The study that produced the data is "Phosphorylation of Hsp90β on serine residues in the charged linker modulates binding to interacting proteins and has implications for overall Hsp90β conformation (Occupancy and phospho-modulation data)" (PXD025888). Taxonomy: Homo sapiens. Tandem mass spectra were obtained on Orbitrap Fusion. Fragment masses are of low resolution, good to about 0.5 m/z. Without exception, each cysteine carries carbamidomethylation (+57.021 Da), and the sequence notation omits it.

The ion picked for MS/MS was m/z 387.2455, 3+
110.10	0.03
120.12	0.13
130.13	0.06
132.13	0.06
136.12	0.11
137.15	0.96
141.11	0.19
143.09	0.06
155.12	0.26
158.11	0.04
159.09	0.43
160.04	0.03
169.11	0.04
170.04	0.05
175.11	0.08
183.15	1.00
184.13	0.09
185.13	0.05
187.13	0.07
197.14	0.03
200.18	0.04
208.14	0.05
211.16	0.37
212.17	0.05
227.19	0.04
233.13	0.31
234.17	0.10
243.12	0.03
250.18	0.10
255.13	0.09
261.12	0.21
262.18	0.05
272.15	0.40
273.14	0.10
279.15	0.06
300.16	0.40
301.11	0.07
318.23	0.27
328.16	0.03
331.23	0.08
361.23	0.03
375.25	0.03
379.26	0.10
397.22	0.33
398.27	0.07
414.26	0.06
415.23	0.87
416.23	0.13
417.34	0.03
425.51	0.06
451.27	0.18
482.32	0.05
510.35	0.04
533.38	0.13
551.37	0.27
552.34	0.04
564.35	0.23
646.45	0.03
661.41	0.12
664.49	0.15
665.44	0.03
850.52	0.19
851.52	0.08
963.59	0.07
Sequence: VPLWIK(+8.01)PYK(+8.01) (high)
Molecular formula: C47[13C]12H90N8[15N]4O11
Theoretical neutral mass: 1158.7136 Da
Mass error: +0.9 ppm
Share of listed intensity explained: 48%
Bonds covered: 7 of 8
Order not shown by the fragments: V1-P2
Peak annotations:
mz,ion
137.15,y1-H2O
415.23,y3
159.09,imm. W
300.16,y2-H2O
397.22,y3-H2O
551.37,y4
318.23,y2
155.12,y1
850.52,y6
664.49,y5
416.23,y3 isotope
136.12,imm. Y
851.52,y6 isotope
963.59,y7
482.32,y7^2+
208.14,y3^2+
552.34,y4 isotope
169.11,a2
197.14,b2
665.44,y5 isotope